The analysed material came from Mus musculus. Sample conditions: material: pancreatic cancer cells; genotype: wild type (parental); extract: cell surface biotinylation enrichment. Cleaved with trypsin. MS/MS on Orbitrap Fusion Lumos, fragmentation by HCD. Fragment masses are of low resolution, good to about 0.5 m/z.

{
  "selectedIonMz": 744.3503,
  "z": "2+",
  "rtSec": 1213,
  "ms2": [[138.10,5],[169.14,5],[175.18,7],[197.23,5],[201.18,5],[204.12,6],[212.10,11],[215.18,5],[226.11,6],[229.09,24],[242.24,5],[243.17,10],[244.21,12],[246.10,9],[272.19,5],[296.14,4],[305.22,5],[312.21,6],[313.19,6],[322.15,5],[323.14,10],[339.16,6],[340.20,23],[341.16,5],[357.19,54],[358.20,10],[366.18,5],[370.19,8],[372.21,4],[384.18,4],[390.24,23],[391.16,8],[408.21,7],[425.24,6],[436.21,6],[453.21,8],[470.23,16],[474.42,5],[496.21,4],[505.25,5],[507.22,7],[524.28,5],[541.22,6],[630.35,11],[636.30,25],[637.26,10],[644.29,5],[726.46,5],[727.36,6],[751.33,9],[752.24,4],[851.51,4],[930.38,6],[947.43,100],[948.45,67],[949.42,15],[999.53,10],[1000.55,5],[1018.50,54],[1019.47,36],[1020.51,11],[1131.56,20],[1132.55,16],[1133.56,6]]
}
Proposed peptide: NNQLAPVDMDTNR (99%)
Modifications: none
Monoisotopic mass: 1486.6834 Da
Error: +1.8 ppm
Matched intensity: 72%
From protein: Receptor tyrosine-protein kinase erbB-2 (Erbb2, P70424)
Taxon: Mus musculus
Precursor neutral mass: 1486.686 Da
Order taken from the database: P6-V7, T11-N12
Ions assigned: {"175.18": "y1", "201.18": "a2", "212.10": "b2-NH3", "229.09": "b2", "272.19": "y2-NH3", "339.16": "b3-H2O", "340.20": "b3-NH3", "357.19": "b3", "358.20": "b3 iso1", "372.21": "y3-H2O", "390.24": "y3", "391.16": "y3 iso1", "453.21": "b4-NH3", "470.23": "b4", "474.42": "y8++", "505.25": "y4", "524.28": "b5-NH3", "541.22": "b5", "630.35": "y11++", "636.30": "y5", "637.26": "y5 iso1", "751.33": "y6", "752.24": "y6 iso1", "930.38": "y8-NH3", "947.43": "y8", "948.45": "y8 iso1", "1018.50": "y9", "1019.47": "y9 iso1", "1131.56": "y10", "1132.55": "y10 iso1"}